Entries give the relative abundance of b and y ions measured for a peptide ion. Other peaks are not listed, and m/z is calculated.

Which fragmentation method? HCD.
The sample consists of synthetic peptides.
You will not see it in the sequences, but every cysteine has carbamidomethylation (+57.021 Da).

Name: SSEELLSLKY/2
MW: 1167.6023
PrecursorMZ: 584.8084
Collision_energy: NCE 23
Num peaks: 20
175.071 44 b(2)
182.081 99 y(1)
304.114 14 b(3)
310.176 62 y(2)
423.260 19 y(3)
433.157 38 b(4)
494.271 35 b(9)++
497.776 17 y(8)++
510.292 100 y(4)
541.292 10 y(9)++
546.241 52 b(5)
623.376 74 y(5)
659.325 72 b(6)
736.460 51 y(6)
746.357 22 b(7)
859.441 25 b(8)
865.503 60 y(7)
987.536 34 b(9)
994.546 84 y(8)
1081.578 10 y(9)

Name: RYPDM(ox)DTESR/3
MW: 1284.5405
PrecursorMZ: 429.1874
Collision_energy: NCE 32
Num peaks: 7
175.119 17 y(1)
262.151 42 y(2)
320.172 48 b(2)
391.194 40 y(3)
492.241 33 y(4)
532.251 100 b(4)
607.268 37 y(5)

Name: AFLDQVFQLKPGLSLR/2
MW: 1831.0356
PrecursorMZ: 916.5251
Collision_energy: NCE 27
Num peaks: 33
175.119 6 y(1)
219.113 9 b(2)
288.203 2 y(2)
332.197 4 b(3)
375.235 7 y(3)
447.224 6 b(4)
488.319 1 y(4)
506.319 1 y(9)++
545.341 3 y(5)
575.282 10 b(5)
579.853 4 y(10)++
629.388 3 y(11)++
642.393 100 y(6)
674.351 18 b(6)
693.417 26 y(12)++
750.930 13 y(13)++
770.488 33 y(7)
807.472 18 y(14)++
821.419 8 b(7)
881.007 4 y(15)++
883.572 23 y(8)
949.478 11 b(8)
1011.631 19 y(9)
1062.562 19 b(9)
1158.699 46 y(10)
1190.657 5 b(10)
1257.768 11 y(11)
1287.710 1 b(11)
1385.826 3 y(12)
1457.815 1 b(13)
1500.853 5 y(13)
1613.937 1 y(14)
1657.931 1 b(15)

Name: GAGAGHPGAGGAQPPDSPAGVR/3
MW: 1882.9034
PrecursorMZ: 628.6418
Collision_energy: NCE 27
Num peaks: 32
129.066 3 b(2)
175.119 1 y(1)
186.087 2 b(3)
250.153 1 y(5)++
257.124 2 b(4)
314.146 1 b(5)
367.172 1 b(10)++
395.683 2 b(11)++
399.709 7 y(8)++
431.202 8 b(12)++
448.235 100 y(9)++
451.205 5 b(6)
495.231 8 b(13)++
499.299 4 y(5)
512.265 1 y(10)++
543.757 3 b(14)++
548.258 1 b(7)
586.331 6 y(6)
605.279 1 b(8)
676.316 2 b(9)
701.358 3 y(7)
717.360 1 y(16)++
733.338 5 b(10)
790.359 4 b(11)
798.410 21 y(8)
805.869 1 b(20)++
814.400 1 y(18)++
861.396 18 b(12)
878.430 4 y(20)++
895.463 42 y(9)
989.455 40 b(13)
1023.522 1 y(10)

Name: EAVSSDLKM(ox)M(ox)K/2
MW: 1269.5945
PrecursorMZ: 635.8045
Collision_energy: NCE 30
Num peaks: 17
147.113 15 y(1)
201.087 100 b(2)
294.148 10 y(2)
300.155 22 b(3)
387.187 9 b(4)
441.184 17 y(3)
442.714 10 y(7)++
486.230 41 y(8)++
535.765 73 y(9)++
569.279 16 y(4)
571.283 22 y(10)++
682.363 19 y(5)
797.390 13 y(6)
884.422 30 y(7)
971.454 85 y(8)
1070.522 16 y(9)
1124.496 10 b(10)

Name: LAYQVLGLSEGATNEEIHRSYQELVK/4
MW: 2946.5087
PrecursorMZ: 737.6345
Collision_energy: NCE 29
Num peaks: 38
147.113 16 y(1)
185.128 41 b(2)
246.181 5 y(2)
348.192 12 b(3)
359.265 6 y(3)
476.250 20 b(4)
511.785 4 y(8)++
575.319 30 b(5)
580.315 7 y(9)++
582.632 6 y(14)+++
606.311 7 y(15)+++
625.318 17 y(16)+++
636.857 6 y(10)++
668.332 7 y(17)+++
688.403 11 b(6)
694.692 4 b(19)+++
697.343 23 y(18)+++
701.378 14 y(11)++
735.038 6 y(19)+++
745.424 26 b(7)
754.045 18 y(20)+++
765.899 9 y(12)++
791.740 24 y(21)+++
822.921 27 y(13)++
824.763 13 y(22)+++
858.508 6 b(8)
867.449 8 y(23)+++
873.444 51 y(14)++
901.452 6 b(24)+++
908.963 18 y(15)++
937.474 100 y(16)++
945.540 4 b(9)
1001.995 39 y(17)++
1045.511 67 y(18)++
1102.053 8 y(19)++
1130.564 44 y(20)++
1187.106 21 y(21)++
1236.640 9 y(22)++

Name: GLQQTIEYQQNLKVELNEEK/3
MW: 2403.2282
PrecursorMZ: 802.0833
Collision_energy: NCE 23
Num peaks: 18
147.113 10 y(1)
171.113 16 b(2)
276.155 14 y(2)
299.171 38 b(3)
427.230 12 b(4)
528.278 22 b(5)
641.362 12 b(6)
736.391 13 y(12)++
761.368 13 y(6)
770.404 13 b(7)
817.923 42 y(13)++
882.444 100 y(14)++
938.986 85 y(15)++
989.510 89 y(16)++
1053.539 77 y(17)++
1101.615 5 y(9)
1117.569 15 y(18)++
1215.658 12 y(10)

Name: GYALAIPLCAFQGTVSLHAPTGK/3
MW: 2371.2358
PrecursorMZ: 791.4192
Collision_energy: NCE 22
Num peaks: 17
221.092 5 b(2)
292.129 17 b(3)
402.235 3 y(4)
405.213 8 b(4)
473.272 2 y(5)
476.250 23 b(5)
589.334 26 b(6)
610.331 1 y(6)
787.393 8 y(15)++
810.447 2 y(8)
892.462 100 y(17)++
949.004 25 y(18)++
950.493 2 b(18)++
959.502 4 b(9)
984.522 21 y(19)++
1041.064 6 y(20)++
1076.583 5 y(21)++